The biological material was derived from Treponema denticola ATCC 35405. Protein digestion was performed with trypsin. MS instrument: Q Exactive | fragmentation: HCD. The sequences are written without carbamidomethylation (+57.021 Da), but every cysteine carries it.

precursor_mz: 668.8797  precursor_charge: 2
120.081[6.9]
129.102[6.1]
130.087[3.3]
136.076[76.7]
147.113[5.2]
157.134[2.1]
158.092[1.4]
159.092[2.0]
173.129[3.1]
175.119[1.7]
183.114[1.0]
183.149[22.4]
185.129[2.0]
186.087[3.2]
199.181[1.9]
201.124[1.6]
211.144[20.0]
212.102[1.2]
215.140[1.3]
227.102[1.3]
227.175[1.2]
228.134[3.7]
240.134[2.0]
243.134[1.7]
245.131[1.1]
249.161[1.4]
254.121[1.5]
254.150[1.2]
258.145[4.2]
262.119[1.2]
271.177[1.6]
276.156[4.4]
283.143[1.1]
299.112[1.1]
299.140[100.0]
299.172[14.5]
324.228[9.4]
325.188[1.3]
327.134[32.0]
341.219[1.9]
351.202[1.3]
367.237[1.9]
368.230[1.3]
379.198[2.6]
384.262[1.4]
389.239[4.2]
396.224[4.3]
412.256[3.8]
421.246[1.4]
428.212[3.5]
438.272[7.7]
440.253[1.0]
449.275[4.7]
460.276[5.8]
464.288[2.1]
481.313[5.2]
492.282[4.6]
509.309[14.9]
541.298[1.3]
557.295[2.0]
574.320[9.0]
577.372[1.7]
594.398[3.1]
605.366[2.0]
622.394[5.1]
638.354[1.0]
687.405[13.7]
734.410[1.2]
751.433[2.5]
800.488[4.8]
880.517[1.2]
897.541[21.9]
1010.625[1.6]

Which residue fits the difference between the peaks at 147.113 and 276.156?
The two peaks differ by 129.043; this matches glutamate (E), residue mass 129.043.

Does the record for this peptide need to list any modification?
No.

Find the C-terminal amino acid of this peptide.
Residue: lysine (K).

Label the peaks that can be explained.
147.113 (y1 +K), 276.156 (y2 +E), 389.239 (y3 +L), 460.276 (y4 +A), 574.320 (y5 +N), 687.405 (y6 +I), 800.488 (y7 +I), 897.541 (y8 +P), 449.275 (y8^2+), 1010.625 (y9 +I), 327.134 (b2 +YY), 129.102 (y1-H2O), 130.087 (y1-NH3), 258.145 (y2-H2O), 557.295 (y5-NH3), 880.517 (y8-NH3), 299.140 (a2), 157.134 (internal AL-CO), 158.092 (internal NA-CO), 183.149 (internal IP-CO), 185.129 (internal AL), 186.087 (internal NA), 199.181 (internal II-CO), 211.144 (internal IP), 215.140 (internal LE-CO), 227.175 (internal II), 228.134 (internal IN), 243.134 (internal LE), 299.172 (internal INA), 324.228 (internal IPI), 341.219 (internal IIN), 412.256 (internal IINA), 428.212 (internal NALE), 438.272 (internal PIIN), 509.309 (internal PIINA), 622.394 (internal PIINAL), 136.076 (imm. Y)

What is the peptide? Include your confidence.
YYIPIINALEK
ID confidence: high

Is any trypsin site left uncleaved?
No missed cleavages.

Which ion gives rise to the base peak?
m/z 299.140 is identified as a2, representing the first 2 residues (YY), charge 1+, minus CO.

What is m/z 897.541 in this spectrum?
The ion y8 gives the peak at m/z 897.541; it corresponds to the last 8 residues (PIINALEK), charge 1+.

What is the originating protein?
lipoate--protein ligase (TDE_2647, Q73JC8), residues 102 to 112.